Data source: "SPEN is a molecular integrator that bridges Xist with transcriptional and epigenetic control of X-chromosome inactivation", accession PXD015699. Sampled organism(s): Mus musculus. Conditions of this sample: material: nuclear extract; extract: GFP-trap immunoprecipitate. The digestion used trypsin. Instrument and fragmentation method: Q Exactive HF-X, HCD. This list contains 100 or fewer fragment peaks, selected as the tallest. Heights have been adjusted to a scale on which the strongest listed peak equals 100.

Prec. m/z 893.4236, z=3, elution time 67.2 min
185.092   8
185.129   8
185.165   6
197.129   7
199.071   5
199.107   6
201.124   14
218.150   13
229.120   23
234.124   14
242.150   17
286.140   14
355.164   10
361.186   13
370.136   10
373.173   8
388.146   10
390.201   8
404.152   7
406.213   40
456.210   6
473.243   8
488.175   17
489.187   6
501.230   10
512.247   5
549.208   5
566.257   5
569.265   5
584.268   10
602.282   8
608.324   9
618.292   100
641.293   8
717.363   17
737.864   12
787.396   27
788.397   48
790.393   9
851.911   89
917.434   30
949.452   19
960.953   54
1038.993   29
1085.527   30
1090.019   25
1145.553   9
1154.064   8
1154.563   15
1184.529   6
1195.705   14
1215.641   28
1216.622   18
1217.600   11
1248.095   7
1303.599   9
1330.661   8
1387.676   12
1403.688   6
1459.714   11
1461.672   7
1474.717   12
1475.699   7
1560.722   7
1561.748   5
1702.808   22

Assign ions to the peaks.
y2 (218.150); y4 (406.213); y6 (618.292); y7 (717.363); y8 (788.397); y12 (1215.641); y12++ (608.324); y13 (1330.661); y14 (1387.676); y15 (1474.717); y15++ (737.864); y17 (1702.808); y17++ (851.911); y18++ (917.434); y19++ (960.953); y21++ (1038.993); b2 (229.120); b3 (286.140); b4 (373.173); b5 (501.230); b6 (602.282); b4-H2O (355.164); b6-H2O (584.268); b7-H2O (641.293); a2 (201.124); internal-LA (185.129); internal-VP (197.129); internal-DGSQ (388.146)

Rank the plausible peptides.
LDGSQTGVSMPMSGN[+0.9840]GEKLAVPDGMAK, firm, 98%